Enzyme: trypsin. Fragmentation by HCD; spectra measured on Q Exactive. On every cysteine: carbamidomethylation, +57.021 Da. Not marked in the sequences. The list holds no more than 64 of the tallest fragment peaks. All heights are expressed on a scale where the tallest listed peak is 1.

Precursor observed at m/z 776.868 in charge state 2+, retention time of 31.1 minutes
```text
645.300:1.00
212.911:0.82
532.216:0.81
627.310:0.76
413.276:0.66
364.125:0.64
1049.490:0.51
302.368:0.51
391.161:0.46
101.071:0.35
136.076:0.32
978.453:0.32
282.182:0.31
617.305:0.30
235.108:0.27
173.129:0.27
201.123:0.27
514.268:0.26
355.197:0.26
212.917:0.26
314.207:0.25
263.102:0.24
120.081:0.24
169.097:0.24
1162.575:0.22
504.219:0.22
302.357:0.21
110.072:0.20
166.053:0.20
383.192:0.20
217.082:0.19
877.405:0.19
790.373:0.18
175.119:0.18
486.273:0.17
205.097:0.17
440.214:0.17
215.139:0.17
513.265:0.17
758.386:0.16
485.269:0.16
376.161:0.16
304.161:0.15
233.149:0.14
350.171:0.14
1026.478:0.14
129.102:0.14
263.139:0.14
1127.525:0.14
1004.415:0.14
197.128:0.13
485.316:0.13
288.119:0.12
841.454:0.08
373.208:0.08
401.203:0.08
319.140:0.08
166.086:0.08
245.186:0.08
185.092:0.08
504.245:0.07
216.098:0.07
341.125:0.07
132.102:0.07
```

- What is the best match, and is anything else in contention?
  1. DFQIATSYPPEER | 0.99

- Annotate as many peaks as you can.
    101.071 imm(Q)
  120.081 imm(F)
  136.076 imm(Y)
  175.119 y1
  235.108 a2
  263.102 b2
  304.161 y2
  373.208 IATS internal
  391.161 b3
  504.245 b4
  627.310 y5
  790.373 y6
  877.405 y7
  978.453 y8
  1049.490 y9
  1162.575 y10

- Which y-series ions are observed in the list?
  y1, y2, y5, y6, y7, y8, y9 and y10.

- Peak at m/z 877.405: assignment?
  The peak at m/z 877.405 comes from y7, that is, the last 7 residues (SYPPEER), charge 1+.

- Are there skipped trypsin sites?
  It has none.